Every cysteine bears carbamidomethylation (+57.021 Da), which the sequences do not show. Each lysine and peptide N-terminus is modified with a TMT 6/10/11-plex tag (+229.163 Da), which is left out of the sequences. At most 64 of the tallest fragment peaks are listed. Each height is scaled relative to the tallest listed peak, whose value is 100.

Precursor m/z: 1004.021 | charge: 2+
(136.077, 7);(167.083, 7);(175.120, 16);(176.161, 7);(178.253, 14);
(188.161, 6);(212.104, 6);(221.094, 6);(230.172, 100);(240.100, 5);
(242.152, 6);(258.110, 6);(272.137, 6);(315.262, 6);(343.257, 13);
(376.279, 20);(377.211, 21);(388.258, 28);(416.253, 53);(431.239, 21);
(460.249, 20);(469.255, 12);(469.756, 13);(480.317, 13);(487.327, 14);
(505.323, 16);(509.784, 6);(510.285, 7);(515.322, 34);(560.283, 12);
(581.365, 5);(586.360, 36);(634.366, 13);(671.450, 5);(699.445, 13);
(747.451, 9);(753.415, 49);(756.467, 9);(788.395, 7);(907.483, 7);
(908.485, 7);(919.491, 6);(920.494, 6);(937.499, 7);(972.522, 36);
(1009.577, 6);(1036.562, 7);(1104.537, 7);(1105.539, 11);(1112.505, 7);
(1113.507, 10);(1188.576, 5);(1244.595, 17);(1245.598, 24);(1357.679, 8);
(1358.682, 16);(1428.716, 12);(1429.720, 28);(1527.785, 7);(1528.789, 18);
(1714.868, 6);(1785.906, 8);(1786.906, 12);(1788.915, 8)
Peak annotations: 175.120 y1 +R | 431.239 y4 +AAN | 560.283 y5 +E | 788.395 y7 +VE | 1104.537 y10 +TNT | 416.253 b1 +W | 515.322 b2 +V | 586.360 b3 +A | 699.445 b4 +L | 756.467 b5 +G | 272.137 y2-17 | 1244.595 y12-64 | 1357.679 y13-64 | 1428.716 y14-64 | 1527.785 y15-64 | 388.258 a1 | 487.327 a2 | 671.450 a4 | 242.152 internal ALG | 230.172 whole tag | 1245.598 y12-64 13C
First choice: WVALGM(ox)TNTVEEAANR - 0.99
Formula: C83[13C]4H140N23[15N]O28S | Calculated monoisotopic mass: 2006.0094 Da | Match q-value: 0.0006
Likely co-fragmented peptide: LHTGDPSVYGAIQEQM(ox)QCLEEK, charge 3, m/z 1003.18; its peaks: 376.279 y1 | 480.317 b2 | 505.323 y2 | 581.365 b3 | 634.366 y3 | 747.451 y4 | 753.415 b5 | 907.483 y5 | 937.499 b7

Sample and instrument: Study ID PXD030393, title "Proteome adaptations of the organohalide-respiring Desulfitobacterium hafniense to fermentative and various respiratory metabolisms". The sample material stems from Desulfitobacterium hafniense DCB-2. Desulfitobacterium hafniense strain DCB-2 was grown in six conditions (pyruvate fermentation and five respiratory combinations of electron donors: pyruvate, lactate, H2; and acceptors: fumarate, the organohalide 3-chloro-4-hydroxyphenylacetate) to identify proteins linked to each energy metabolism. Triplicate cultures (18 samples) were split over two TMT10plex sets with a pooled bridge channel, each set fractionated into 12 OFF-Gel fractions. Digestion: trypsin. Run on Orbitrap Fusion Lumos, fragmented with HCD.